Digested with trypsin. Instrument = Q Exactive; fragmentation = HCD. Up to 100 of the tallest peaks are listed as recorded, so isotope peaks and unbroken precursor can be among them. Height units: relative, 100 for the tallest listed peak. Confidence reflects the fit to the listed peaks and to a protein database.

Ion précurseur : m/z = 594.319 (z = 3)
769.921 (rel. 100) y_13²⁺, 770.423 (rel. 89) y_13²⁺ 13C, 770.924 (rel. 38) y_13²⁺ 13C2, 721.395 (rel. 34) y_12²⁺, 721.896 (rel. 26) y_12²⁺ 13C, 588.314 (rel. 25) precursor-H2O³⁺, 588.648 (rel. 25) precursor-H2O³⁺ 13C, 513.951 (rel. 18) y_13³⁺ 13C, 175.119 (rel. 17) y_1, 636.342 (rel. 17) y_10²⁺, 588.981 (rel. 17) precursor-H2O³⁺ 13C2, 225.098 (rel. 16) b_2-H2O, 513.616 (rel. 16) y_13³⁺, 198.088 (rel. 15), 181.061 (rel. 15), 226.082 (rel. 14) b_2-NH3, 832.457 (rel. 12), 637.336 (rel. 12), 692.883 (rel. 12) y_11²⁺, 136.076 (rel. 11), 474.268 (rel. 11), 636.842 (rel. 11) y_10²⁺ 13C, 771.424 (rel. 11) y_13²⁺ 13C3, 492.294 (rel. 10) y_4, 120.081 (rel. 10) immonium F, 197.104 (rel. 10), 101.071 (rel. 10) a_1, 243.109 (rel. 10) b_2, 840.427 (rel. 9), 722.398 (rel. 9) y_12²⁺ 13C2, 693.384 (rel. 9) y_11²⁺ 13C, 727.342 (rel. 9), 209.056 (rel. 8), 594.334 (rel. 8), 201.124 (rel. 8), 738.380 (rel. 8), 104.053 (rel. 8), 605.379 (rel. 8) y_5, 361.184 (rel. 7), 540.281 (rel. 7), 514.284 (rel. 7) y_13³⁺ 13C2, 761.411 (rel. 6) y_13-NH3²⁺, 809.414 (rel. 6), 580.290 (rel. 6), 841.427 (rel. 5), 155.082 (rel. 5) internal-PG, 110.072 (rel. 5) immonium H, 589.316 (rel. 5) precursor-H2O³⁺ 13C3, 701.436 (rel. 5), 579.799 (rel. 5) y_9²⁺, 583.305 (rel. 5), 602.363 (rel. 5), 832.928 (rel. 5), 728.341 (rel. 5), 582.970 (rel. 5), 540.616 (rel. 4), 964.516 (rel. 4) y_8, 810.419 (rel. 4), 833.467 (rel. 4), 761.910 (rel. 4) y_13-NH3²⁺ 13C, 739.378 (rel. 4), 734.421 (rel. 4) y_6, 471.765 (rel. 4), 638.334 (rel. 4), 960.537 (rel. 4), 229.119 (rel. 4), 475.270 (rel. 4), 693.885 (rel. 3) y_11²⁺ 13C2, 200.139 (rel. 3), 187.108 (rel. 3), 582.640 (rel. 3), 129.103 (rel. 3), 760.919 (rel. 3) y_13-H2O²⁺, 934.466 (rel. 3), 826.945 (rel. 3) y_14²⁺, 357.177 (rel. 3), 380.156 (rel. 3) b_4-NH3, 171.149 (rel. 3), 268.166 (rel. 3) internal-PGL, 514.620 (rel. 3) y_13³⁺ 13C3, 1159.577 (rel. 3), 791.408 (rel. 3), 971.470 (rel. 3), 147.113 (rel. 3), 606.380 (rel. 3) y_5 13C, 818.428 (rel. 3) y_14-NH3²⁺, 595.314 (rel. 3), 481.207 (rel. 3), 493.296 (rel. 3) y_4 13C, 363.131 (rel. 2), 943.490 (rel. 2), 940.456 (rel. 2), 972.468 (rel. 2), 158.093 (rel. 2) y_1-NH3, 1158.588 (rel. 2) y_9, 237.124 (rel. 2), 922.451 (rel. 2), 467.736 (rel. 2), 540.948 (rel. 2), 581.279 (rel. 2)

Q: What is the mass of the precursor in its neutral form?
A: A neutral mass of 1779.935 Da follows from (m/z − 1.00728) × 3.

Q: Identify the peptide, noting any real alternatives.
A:
1) QNPGLLH[Carbamidomethyl]TEELGFLR (prob. 0.90)